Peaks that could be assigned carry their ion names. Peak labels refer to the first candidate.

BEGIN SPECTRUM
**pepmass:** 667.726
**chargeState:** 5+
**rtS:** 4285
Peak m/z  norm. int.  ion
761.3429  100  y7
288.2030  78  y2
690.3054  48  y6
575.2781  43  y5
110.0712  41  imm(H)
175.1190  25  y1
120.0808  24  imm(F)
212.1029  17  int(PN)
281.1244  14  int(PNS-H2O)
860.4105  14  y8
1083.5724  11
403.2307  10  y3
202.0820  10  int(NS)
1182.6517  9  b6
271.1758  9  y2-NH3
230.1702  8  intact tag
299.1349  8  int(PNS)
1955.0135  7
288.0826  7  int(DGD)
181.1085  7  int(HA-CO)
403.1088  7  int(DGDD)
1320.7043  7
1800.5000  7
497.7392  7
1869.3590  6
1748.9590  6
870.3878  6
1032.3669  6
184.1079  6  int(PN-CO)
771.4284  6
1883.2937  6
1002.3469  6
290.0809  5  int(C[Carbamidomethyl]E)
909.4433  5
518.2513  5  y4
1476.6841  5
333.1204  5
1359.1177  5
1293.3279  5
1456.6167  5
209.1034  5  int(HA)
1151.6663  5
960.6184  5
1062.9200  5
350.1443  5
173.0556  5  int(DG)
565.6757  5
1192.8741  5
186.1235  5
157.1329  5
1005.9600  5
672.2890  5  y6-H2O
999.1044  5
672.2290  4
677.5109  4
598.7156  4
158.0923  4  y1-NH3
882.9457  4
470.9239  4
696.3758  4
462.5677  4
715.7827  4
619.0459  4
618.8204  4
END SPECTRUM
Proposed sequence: [TMT6plex]-K[TMT6plex]HDDEVHAHC[Carbamidomethyl]EVFPNSNVADGDDIR
Certainty: fairly high, 90%
Modifications: a TMT 6/10/11-plex tag on the N-terminus, a TMT 6/10/11-plex tag on K1 and carbamidomethylation on C10
Molecular formula: C135[13C]8H218N40[15N]2O48S
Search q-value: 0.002
Neutral mass: 3333.594 Da
Order not fixed by the main ion series: K1-V6, H7-N17

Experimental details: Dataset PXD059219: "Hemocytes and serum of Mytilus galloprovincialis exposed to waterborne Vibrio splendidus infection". organism=Mytilus galloprovincialis. The protein sample was treated with trypsin for digestion. The mass spectrometer was LTQ Orbitrap Elite.